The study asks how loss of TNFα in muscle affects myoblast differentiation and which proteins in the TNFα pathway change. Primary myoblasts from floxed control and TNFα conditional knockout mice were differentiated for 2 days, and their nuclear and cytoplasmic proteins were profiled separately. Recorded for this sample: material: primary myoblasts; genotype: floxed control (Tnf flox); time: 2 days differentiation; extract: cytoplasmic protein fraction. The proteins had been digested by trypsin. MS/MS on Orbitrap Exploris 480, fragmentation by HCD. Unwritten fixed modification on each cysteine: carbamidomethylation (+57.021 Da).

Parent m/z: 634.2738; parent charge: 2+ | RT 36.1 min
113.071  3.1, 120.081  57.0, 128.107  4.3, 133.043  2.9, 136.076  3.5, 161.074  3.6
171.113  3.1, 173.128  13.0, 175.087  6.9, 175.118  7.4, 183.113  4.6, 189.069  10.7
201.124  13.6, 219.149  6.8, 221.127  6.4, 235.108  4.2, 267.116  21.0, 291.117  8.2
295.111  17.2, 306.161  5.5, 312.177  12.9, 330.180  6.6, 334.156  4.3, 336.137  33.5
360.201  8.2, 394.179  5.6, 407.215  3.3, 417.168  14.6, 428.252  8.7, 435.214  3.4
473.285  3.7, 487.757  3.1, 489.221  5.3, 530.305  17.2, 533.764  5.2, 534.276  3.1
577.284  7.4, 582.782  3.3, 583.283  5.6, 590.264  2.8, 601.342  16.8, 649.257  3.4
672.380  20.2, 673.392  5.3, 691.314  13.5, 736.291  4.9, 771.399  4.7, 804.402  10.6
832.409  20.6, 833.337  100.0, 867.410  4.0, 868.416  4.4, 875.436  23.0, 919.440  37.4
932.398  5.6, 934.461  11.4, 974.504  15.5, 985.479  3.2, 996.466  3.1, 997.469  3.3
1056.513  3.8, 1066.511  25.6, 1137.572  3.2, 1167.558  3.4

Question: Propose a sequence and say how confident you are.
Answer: GMFVPSCPGCR [99%]

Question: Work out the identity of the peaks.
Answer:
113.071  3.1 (?), 120.081  57.0 (immonium F), 128.107  4.3 (?), 133.043  2.9 (immonium C(cam)), 136.076  3.5 (?), 161.074  3.6 (a2)
171.113  3.1 (?), 173.128  13.0 (?), 175.087  6.9 (?), 175.118  7.4 (y1), 183.113  4.6 (?), 189.069  10.7 (b2)
201.124  13.6 (?), 219.149  6.8 (?), 221.127  6.4 (?), 235.108  4.2 (?), 267.116  21.0 (?), 291.117  8.2 (?)
295.111  17.2 (?), 306.161  5.5 (?), 312.177  12.9 (?), 330.180  6.6 (?), 334.156  4.3 (?), 336.137  33.5 (b3)
360.201  8.2 (?), 394.179  5.6 (?), 407.215  3.3 (?), 417.168  14.6 (y7++), 428.252  8.7 (?), 435.214  3.4 (b4)
473.285  3.7 (?), 487.757  3.1 (?), 489.221  5.3 (y4), 530.305  17.2 (?), 533.764  5.2 (?), 534.276  3.1 (?)
577.284  7.4 (?), 582.782  3.3 (?), 583.283  5.6 (?), 590.264  2.8 (?), 601.342  16.8 (?), 649.257  3.4 (y5)
672.380  20.2 (?), 673.392  5.3 (?), 691.314  13.5 (?), 736.291  4.9 (y6), 771.399  4.7 (?), 804.402  10.6 (?)
832.409  20.6 (?), 833.337  100.0 (y7), 867.410  4.0 (?), 868.416  4.4 (?), 875.436  23.0 (?), 919.440  37.4 (?)
932.398  5.6 (y8), 934.461  11.4 (?), 974.504  15.5 (?), 985.479  3.2 (?), 996.466  3.1 (?), 997.469  3.3 (?)
1056.513  3.8 (?), 1066.511  25.6 (?), 1137.572  3.2 (?), 1167.558  3.4 (?)

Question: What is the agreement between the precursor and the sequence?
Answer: The error is +1.8 ppm relative to the theoretical m/z of 634.2727.